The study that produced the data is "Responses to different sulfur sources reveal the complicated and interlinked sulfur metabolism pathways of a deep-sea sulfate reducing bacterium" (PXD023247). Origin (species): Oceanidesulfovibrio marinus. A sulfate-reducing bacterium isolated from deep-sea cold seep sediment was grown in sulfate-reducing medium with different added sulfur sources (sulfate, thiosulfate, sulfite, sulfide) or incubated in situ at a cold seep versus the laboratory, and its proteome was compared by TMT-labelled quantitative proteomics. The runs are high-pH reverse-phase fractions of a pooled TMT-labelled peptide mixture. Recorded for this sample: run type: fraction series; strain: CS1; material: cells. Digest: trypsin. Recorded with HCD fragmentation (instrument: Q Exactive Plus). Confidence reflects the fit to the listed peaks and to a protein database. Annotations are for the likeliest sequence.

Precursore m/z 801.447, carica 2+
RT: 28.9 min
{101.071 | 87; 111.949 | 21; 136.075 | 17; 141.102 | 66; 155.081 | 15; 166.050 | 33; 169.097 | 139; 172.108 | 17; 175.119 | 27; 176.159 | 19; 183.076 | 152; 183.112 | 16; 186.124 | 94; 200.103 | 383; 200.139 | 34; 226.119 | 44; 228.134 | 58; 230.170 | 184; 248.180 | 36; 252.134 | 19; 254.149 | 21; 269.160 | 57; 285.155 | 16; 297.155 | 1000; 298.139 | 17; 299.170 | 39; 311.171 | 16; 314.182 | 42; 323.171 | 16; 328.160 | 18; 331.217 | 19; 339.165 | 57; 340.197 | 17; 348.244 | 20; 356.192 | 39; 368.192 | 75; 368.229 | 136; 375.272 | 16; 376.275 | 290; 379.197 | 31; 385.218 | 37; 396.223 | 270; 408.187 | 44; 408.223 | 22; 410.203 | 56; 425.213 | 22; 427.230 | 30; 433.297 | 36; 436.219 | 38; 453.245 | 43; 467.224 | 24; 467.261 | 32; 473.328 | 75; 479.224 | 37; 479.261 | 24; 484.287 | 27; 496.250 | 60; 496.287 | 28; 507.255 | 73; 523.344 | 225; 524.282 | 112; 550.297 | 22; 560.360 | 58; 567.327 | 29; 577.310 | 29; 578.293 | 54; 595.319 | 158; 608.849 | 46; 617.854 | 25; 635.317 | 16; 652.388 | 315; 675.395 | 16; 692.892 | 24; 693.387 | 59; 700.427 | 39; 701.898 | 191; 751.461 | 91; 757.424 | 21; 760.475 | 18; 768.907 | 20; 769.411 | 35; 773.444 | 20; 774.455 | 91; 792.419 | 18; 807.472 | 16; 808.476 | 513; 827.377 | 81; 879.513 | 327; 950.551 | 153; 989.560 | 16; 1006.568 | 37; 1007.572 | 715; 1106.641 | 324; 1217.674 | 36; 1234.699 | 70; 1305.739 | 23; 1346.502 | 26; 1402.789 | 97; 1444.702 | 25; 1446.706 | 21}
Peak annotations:
| m/z | ion |
|---|---|
| 376.275 | y1 +K(+229.16) |
| 523.344 | y2 +F |
| 652.388 | y3 +E |
| 751.461 | y4 +V |
| 808.476 | y5 +G |
| 879.513 | y6 +A |
| 950.551 | y7 +A |
| 1007.572 | y8 +G |
| 1106.641 | y9 +V |
| 1234.699 | y10 +Q |
| 617.854 | y10²⁺ |
| 1305.739 | y11 +A |
| 1402.789 | y12 +P |
| 701.898 | y12²⁺ |
| 200.103 | b2 +AQ |
| 297.155 | b3 +P |
| 368.192 | b4 +A |
| 496.250 | b5 +Q |
| 595.319 | b6 +V |
| 467.261 | y7-NH3²⁺ |
| 989.560 | y8-H2O |
| 1217.674 | y10-NH3 |
| 608.849 | y10-H2O²⁺ |
| 692.892 | y12-H2O²⁺ |
| 693.387 | y12-NH3²⁺ |
| 183.076 | b2-NH3 |
| 479.224 | b5-NH3 |
| 577.310 | b6-H2O |
| 578.293 | b6-NH3 |
| 635.317 | b7-NH3 |
| 172.108 | a2 |
| 269.160 | a3 |
| 340.197 | a4 |
| 567.327 | a6 |
| 141.102 | int(PA-CO) |
| 169.097 | int(PA) |
| 200.139 | int(QV-CO) |
| 226.119 | int(QP) |
| 228.134 | int(QV) |
| 285.155 | int(QVG) |
| 299.170 | int(AQV) |
| 356.192 | int(AQVG) |
| 396.223 | int(PAQV) |
| 425.213 | int(QPAQ) |
| 453.245 | int(PAQVG) |
| 524.282 | int(PAQVGA) |
| 101.071 | Imm-Q |
| 230.170 | tag ion |
Call: AQPAQVGAAGVEFK(+229.16) [confident, 99%]
Modifications: a TMT 6/10/11-plex tag on K14
Monoisotopic mass: 1600.8776 Da
Explained intensity: 79%
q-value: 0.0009
Source protein: Electron transfer flavoprotein subunit beta (DQK91_00990, A0A6P1ZL71)
Position in protein: 222-235
Protein's organism: Oceanidesulfovibrio marinus
Observed mass: 1600.879 Da